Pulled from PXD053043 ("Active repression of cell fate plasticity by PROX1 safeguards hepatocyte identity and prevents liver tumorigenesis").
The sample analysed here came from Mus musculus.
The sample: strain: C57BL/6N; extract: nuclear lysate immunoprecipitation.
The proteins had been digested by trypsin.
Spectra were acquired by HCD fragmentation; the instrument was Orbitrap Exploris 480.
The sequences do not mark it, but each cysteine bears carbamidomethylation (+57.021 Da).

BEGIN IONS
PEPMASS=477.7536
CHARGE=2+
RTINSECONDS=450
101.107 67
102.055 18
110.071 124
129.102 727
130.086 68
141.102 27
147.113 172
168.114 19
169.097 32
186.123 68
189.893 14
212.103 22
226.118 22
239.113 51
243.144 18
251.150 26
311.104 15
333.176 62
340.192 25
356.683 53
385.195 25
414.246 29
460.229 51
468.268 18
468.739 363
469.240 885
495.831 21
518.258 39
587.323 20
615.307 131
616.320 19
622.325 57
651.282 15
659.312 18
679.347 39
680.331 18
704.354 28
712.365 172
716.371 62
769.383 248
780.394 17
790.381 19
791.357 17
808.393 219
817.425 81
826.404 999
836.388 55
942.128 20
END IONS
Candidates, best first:
  KGGPPGQGEK, probability 99%
Bonds covered: 8 of 9
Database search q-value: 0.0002
From protein: Ribosome biogenesis regulatory protein homolog (Rrs1, Q9CYH6)
Protein positions: 324-333
Protein's organism: Mus musculus
Peak assignments:
- a1, 101.107
- immonium E, 102.055
- y1-H2O, 129.102
- y1-NH3, 130.086
- y1, 147.113
- b2-H2O, 168.114
- b2-NH3, 169.097
- b2, 186.123
- int. GGP, 212.103
- b3-NH3, 226.118
- b3, 243.144
- y3, 333.176
- y7^2+, 356.683
- y8^2+, 385.195
- precursor-NH3^2+, 469.240
- y5, 518.258
- y6, 615.307
- b7, 622.325
- b8, 679.347
- y7, 712.365
- y8, 769.383
- a9, 780.394
- b9-H2O, 790.381
- b9-NH3, 791.357
- b9, 808.393
- y9, 826.404